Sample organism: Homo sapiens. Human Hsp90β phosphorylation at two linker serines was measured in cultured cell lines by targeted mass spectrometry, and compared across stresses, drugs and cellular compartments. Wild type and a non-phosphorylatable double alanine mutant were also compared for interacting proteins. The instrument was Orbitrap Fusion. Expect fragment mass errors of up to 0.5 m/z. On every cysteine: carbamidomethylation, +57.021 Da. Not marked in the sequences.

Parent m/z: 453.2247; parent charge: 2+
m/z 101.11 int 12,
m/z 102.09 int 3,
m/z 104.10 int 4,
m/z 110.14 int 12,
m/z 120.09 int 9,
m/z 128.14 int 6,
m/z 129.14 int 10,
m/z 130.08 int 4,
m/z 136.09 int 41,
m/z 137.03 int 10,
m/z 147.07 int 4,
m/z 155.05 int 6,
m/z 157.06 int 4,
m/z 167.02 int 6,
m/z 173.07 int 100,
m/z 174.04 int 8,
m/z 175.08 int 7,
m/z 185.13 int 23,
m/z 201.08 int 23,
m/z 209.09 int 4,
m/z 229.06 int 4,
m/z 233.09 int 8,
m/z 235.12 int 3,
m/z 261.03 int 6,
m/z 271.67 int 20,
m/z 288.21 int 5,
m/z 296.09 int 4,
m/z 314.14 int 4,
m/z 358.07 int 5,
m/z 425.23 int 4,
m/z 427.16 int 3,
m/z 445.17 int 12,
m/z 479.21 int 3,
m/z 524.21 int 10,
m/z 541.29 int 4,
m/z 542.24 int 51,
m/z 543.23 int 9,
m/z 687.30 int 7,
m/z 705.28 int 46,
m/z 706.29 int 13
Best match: TVYPMER[+10.0083], 99%
Mass error: -0.4 ppm | Matched intensity: 73% | Measured neutral mass: 904.435 Da | Residues the ladder does not order: T1-V2
Fragment ions: 173.07 [a2], 542.24 [y4], 705.28 [y5], 136.09 [Imm-Y], 185.13 [y1], 201.08 [b2], 271.67 [y4++], 706.29 [y5 13C], 445.17 [y3], 524.21 [y4-H2O], 543.23 [y4 13C], 687.30 [y5-H2O], 167.02 [y1-H2O], 314.14 [y2], 104.10 [Imm-M], 296.09 [y2-H2O], 427.16 [y3-H2O]